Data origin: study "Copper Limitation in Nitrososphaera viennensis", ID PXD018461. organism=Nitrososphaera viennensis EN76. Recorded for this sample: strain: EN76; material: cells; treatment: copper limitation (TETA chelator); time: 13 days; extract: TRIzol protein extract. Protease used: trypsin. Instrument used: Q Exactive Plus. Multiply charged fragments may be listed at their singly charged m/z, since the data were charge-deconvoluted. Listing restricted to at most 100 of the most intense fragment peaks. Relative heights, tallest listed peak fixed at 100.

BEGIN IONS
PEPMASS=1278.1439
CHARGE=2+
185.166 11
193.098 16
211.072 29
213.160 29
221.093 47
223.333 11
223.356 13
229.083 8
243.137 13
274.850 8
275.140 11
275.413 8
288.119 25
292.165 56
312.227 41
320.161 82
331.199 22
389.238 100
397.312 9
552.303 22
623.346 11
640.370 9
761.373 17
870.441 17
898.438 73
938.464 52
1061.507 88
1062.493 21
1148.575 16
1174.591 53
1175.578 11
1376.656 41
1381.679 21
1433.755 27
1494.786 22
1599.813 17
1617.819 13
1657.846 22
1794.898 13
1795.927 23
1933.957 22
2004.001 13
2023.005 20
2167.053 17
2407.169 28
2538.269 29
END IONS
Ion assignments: 389.238 [y3 +KEI], 552.303 [y4 +Y], 623.346 [y5 +A], 938.464 [y7 +WE], 1381.679 [y11], 1494.786 [y12 +I], 1657.846 [y13 +Y], 1794.898 [y14 +H], 221.093 [b2 +GY], 320.161 [b3 +V], 761.373 [b7], 898.438 [b8 +H], 1061.507 [b9 +Y], 1174.591 [b10 +I], 1376.656 [b12 +SD], 1617.819 [b14 +KI], 2004.001 [b17 +WEA], 2167.053 [b18 +Y], 243.137 [y2-H2O], 1599.813 [b14-H2O], 2407.169 [b20-NH3], 193.098 [a2], 292.165 [a3]
Leading candidate: GYVVDNLHYISDKIWEAYKEI
Certainty: 99%
Other contenders: nothing close
Calculated mass: 2554.2744 Da
Share of listed intensity explained: 67%
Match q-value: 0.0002
Species: Nitrososphaera viennensis